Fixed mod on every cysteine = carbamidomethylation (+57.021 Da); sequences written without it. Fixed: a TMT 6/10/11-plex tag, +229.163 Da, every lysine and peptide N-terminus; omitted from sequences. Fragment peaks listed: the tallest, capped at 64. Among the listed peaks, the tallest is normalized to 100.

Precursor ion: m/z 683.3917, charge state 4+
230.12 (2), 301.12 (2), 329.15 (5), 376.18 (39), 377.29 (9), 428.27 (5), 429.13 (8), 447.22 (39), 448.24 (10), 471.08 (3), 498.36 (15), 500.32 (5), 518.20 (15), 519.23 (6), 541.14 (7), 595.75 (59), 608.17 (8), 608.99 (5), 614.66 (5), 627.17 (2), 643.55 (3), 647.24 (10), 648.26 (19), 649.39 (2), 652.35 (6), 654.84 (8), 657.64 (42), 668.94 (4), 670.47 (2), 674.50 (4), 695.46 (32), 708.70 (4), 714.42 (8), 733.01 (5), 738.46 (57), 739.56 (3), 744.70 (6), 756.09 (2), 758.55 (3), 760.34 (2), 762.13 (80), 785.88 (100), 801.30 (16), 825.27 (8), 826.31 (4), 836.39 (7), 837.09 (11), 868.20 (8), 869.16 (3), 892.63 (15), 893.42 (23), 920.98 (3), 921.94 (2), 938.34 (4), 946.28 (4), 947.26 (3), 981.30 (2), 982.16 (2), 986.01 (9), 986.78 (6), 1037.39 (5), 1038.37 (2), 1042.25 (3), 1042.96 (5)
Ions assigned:
376.18	y1 +K
447.22	y2 +A
518.20	y3 +A
647.24	y4 +E
760.34	y5 +L
758.55	y10^2
329.15	b1 +V
657.64	b10^2
714.42	b11^2 +L
893.42	b12^2 +K
986.01	b14^2 +GE
301.12	a1
801.30	a6 or y18^3
377.29	y1+i
448.24	y2+i
519.23	y3+i
Peptide: VDQLSGEQEVLKGELEAAK (confident, 99%)
Molecular formula: C111[13C]12H207N26[15N]3O39
Calculated mass: 2729.5420 Da
Mass error: -1.6 ppm
Bonds covered: 10 of 18
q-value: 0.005
From protein: C-Jun-amino-terminal kinase-interacting protein 3 (Mapk8ip3, Q9ESN9)
Protein's organism: Mus musculus
Observed mass: 2729.538 Da

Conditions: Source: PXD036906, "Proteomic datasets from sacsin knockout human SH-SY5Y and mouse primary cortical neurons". The sample derives from Mus musculus. Digestion was done with trypsin. MS2 fragmentation method: CID. MS2 resolution: low (0.5 m/z tolerance).